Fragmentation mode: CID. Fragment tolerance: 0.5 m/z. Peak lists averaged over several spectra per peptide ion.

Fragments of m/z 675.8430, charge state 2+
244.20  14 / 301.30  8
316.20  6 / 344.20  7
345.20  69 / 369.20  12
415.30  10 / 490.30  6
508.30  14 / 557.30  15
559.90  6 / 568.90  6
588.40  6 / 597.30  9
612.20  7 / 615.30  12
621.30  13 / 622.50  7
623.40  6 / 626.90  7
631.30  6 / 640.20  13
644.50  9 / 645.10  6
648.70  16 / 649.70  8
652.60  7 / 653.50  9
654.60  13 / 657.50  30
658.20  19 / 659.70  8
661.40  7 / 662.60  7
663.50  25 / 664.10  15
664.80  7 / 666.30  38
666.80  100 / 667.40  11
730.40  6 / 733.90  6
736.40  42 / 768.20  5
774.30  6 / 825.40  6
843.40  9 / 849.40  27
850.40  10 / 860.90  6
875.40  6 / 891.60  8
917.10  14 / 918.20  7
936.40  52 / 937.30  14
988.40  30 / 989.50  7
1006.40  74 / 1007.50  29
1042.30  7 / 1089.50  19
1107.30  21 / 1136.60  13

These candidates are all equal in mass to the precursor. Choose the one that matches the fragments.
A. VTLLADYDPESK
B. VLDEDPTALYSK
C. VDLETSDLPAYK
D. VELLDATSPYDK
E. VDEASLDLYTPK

E, VDEASLDLYTPK. Matches (b and y ions) = 3 for A, 0 for B, 3 for C, 1 for D and 16 for E.

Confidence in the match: 99%
Fragment annotation:
244.20 → y2
316.20 → a3
344.20 → b3
345.20 → y3
490.30 → y4-H2O
508.30 → y4
568.90 → y10^2
597.30 → b6-H2O
615.30 → b6
621.30 → y5
666.80 → precursor-H2O^2
730.40 → b7
736.40 → y6
825.40 → b8-H2O
843.40 → b8
849.40 → y7
850.40 → y7 M+1
936.40 → y8
937.30 → y8 M+1
988.40 → b9-H2O
1006.40 → b9
1007.50 → y9
1089.50 → b10-H2O
1136.60 → y10